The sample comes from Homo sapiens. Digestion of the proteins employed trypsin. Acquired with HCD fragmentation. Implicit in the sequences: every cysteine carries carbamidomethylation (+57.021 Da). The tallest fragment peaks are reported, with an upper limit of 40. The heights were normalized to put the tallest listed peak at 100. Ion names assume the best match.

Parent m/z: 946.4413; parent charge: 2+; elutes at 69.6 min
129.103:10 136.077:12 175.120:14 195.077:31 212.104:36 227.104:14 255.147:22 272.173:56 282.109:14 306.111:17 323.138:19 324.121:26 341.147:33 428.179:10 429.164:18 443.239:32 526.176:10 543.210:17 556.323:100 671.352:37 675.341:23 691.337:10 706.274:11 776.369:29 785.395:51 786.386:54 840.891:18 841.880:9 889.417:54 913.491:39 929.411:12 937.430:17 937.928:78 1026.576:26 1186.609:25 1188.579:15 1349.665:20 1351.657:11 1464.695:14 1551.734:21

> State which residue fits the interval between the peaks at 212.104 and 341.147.
Gap of 129.043 observed, consistent with residue mass 129.043 for glutamate (E).

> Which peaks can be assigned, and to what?
136.08: immonium Y; 175.12: y1; 195.08: b2-17; 212.10: b2; 227.10: PE internal; 255.15: y2-17; 272.17: y2; 323.14: b3-18; 324.12: b3-17; 341.15: b3; 428.18: b4; 429.16: PESN(+0.98) internal; 443.24: y4; 526.18: b5-17; 543.21: b5; 556.32: y5; 671.35: y6; 675.34: y11(2+); 706.27: b6; 776.37: y13(2+); 785.40: y7; 840.89: y14(2+); 889.42: y15(2+); 913.49: y8; 937.43: p-18(2+); 937.93: p-17(2+); 1026.58: y9; 1186.61: y10; 1349.67: y11; 1464.70: y12; 1551.73: y13

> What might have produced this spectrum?
NPESN(+0.98)YCLKNDLGNPR, 0.99

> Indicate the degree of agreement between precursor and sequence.
Against the calculated m/z of 946.4338, the error is +7.9 ppm.